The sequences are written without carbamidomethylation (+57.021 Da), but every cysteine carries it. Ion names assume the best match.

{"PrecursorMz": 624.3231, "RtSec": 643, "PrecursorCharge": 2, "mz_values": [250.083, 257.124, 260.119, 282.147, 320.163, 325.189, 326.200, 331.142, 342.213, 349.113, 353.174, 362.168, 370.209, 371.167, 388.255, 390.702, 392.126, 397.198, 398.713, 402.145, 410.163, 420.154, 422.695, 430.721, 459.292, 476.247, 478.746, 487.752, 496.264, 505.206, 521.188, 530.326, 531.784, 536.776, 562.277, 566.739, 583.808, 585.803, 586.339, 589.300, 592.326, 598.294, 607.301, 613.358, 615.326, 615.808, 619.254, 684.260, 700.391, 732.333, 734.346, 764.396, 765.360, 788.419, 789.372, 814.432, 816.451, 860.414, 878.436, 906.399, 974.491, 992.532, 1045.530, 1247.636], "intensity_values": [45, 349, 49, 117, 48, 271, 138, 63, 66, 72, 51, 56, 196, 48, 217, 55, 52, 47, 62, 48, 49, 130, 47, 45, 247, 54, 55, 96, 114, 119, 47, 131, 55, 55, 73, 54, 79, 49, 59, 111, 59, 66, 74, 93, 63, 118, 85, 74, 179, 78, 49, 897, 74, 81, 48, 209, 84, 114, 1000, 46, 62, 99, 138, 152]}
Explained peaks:
ion	m/z
y3	388.255
y4	459.292
y5	530.326
y7	764.396
y8	878.436
y9²⁺	496.264
y10²⁺	531.784
b3	257.124
b4	370.209
y8-H2O²⁺	430.721
y9-NH3	974.491
y9-NH3²⁺	487.752
y10-NH3	1045.530
a4	342.213
p-CH4SO²⁺	592.326
p-NH3²⁺	615.808
p	1247.636
internal-NSM[Oxidation]A	420.154
Putative peptide: ANALNSM[Oxidation]AAQIK (0.99)
Molecular formula: C51H90N16O18S; Precursor mass error: -1.9 ppm; Share of listed intensity explained: 53%; Bonds covered: 7 of 11; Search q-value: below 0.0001; Organism: Akkermansia muciniphila

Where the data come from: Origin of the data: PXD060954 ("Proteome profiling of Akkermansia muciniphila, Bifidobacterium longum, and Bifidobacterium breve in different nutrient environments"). Source organism: Akkermansia muciniphila ATCC BAA-835. Recorded for this sample: strain: ATCC BAA-835; treatment: monoculture; medium: BHI base medium; material: cell pellet; time: 24 h. Digestion of the proteins employed trypsin. Data were collected on timsTOF Pro.